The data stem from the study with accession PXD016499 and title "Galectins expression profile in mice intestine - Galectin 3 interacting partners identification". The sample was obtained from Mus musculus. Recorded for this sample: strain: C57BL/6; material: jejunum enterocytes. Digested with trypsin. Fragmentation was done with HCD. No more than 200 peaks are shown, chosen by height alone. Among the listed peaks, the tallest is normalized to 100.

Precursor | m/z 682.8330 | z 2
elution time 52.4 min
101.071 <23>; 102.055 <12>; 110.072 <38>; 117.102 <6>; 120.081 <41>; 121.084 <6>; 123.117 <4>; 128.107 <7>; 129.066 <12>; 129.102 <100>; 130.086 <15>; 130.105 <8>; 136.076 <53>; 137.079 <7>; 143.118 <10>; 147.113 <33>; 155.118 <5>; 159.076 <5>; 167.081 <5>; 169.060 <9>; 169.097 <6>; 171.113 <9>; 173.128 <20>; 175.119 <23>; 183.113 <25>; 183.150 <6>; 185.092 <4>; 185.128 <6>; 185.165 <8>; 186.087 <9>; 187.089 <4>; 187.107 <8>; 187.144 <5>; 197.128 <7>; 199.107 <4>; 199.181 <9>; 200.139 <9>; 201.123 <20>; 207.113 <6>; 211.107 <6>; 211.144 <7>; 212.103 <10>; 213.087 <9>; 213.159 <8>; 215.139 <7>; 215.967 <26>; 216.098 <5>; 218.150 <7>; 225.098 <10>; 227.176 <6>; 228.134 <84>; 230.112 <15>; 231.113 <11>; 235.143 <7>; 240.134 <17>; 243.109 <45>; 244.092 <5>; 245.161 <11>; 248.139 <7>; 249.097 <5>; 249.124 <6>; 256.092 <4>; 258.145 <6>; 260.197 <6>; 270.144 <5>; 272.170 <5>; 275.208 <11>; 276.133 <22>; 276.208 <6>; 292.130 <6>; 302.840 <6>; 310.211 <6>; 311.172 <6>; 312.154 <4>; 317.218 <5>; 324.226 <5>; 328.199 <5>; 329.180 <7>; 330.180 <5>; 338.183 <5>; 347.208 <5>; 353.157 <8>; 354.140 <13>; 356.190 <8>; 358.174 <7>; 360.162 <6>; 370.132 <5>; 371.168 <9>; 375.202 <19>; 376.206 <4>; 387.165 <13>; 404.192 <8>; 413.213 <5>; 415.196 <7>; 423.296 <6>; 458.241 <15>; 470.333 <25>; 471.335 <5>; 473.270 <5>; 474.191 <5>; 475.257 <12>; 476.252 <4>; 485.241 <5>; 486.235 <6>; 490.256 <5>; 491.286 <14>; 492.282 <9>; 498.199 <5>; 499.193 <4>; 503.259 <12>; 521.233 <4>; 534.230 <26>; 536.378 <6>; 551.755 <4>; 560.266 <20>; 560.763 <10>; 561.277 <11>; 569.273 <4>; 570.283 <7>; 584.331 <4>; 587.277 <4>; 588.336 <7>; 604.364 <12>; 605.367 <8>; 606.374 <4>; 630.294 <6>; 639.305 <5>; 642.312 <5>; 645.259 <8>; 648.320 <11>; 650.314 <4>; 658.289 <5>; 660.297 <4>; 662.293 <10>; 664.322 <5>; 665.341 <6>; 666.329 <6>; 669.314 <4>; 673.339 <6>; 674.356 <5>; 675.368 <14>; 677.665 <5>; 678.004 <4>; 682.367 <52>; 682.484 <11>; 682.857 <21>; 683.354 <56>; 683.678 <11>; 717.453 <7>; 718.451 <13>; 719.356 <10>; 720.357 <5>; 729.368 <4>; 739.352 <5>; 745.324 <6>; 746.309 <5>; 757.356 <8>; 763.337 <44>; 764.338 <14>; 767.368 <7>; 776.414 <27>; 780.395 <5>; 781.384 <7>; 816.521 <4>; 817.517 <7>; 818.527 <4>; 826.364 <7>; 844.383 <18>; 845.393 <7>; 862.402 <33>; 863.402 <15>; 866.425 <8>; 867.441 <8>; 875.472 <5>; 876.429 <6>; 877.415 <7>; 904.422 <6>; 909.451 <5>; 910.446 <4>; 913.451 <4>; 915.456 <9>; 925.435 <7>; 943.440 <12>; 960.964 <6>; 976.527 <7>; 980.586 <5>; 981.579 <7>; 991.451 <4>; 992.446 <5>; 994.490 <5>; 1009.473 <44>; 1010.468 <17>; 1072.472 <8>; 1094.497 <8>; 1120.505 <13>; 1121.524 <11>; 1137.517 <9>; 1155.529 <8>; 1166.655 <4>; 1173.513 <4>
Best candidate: GAVQFVTQYQHS, high, 99%
Modifications: none | Formula: C61H89N17O19 | Calculated mass: 1363.6521 Da | Precursor error: -0.5 ppm | Explained intensity: 33% | Cleavages seen: 9 of 11 | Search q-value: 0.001 | From protein: Protein transport protein Sec23A (Sec23a, Q01405) | Position in protein: 477-488 | Organism: Mus musculus | Neutral mass: 1363.651 Da | Order not shown by the fragments: G1-A2, H11-S12
Peak annotations:
228.134: b3
136.076: imm(Y)
243.109: y2
763.337: y6
1009.473: y8
120.081: imm(F)
110.072: imm(H)
862.402: y7
534.230: y4
101.071: a2
560.266: y9-H2O^2
375.202: int. VQF
1010.468: y8 M+1
863.402: y7 M+1
764.338: y6 M+1
1120.505: y9-NH3
354.140: y3-NH3
129.066: b2
503.259: b5
560.763: y9-H2O^2 M+1
225.098: y2-H2O
662.293: y5
200.139: a3
371.168: y3
645.259: y5-NH3
353.157: y3-H2O
356.190: b4
137.079: imm(Y) M+1
329.180: int. VTQ
121.084: imm(F) M+1
311.172: int. VTQ-H2O
745.324: y6-H2O
486.235: b5-NH3
994.490: b9
992.446: y8-NH3
746.309: y6-NH3
338.183: b4-H2O
328.199: a4
476.252: int. QFVT
521.233: int. TQYQ
376.206: int. VQF M+1
569.273: y9^2